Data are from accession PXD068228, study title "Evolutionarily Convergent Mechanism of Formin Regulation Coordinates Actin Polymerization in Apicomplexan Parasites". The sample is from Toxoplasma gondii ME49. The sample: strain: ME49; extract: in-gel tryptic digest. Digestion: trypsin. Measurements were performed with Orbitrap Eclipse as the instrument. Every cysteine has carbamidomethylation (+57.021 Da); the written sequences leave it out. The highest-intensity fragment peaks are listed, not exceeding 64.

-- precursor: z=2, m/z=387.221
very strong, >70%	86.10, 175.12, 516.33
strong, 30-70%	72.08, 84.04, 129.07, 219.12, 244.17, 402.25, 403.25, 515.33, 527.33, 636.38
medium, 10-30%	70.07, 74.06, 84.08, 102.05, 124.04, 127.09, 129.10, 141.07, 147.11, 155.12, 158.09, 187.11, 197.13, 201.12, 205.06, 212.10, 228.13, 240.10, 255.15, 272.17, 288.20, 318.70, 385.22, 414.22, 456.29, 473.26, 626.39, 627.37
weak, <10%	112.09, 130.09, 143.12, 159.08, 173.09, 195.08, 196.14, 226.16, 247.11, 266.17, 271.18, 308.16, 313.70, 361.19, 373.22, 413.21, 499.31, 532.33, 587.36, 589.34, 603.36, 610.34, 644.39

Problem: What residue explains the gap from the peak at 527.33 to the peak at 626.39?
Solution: gap=99.06; residue=valine (V); residue mass=99.07

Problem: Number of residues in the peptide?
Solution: 7 residues.

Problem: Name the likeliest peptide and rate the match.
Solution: M[Oxidation]VAAIPR
Match probability: 99%

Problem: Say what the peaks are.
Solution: y1 +R 175.12; y2 +P 272.17; y4 +AI 456.29; y5 +A 527.33; y6 +V 626.39; b2 +M[Oxidation]V 247.11; y1-NH3 158.09; y2-NH3 255.15; a2 219.12; Imm-P 70.07; Imm-V 72.08; Imm-L/I 86.10; Imm-R-NH3 112.09

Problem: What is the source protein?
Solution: Reticulon-like protein (TGME49_226430, S8F0X6), residues 184 to 190.

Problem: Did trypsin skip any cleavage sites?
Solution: No site was missed.